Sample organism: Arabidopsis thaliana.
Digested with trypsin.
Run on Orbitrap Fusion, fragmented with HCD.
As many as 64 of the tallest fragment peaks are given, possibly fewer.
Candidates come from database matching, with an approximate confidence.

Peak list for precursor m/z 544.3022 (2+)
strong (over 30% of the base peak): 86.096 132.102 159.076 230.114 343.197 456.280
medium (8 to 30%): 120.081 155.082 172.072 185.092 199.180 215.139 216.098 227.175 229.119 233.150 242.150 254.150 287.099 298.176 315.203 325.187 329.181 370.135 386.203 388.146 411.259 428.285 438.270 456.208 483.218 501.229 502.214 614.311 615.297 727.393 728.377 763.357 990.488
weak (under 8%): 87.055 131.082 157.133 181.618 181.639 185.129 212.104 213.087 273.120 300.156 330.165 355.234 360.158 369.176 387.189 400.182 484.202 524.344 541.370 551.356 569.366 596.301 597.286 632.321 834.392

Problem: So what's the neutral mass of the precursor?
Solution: Multiplying (m/z − 1.00728) by 2 gives a neutral mass of 1086.590 Da.

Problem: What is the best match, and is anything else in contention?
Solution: TGALLLDGNTL [confident, 99%]

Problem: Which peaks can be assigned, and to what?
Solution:
L/I immonium: 86.096
N immonium: 87.055
a2: 131.082
y1: 132.102
int AL-CO: 157.133
b2: 159.076
int GN: 172.072
int AL: 185.129
int LL-CO: 199.180
b3-H2O: 212.104
y2-H2O: 215.139
int NT: 216.098
int LL: 227.175
int LD: 229.119
b3: 230.114
y2: 233.150
int GAL: 242.150
int GNT: 273.120
int DGN: 287.099
a4: 315.203
b4-H2O: 325.187
y3-H2O: 329.181
y3-NH3: 330.165
b4: 343.197
int GALL: 355.234
y4-H2O: 386.203
y4-NH3: 387.189
int DGNT: 388.146
int LDGN: 400.182
a5: 428.285
b5-H2O: 438.270
b5: 456.280
y5-H2O: 501.229
y5-NH3: 502.214
a6: 541.370
b6-H2O: 551.356
b6: 569.366
y6-H2O: 614.311
y6-NH3: 615.297
y6: 632.321
y7-H2O: 727.393
y7-NH3: 728.377

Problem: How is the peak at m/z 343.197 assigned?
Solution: It is b4 at m/z 343.197: the first 4 residues (TGAL), charge 1+.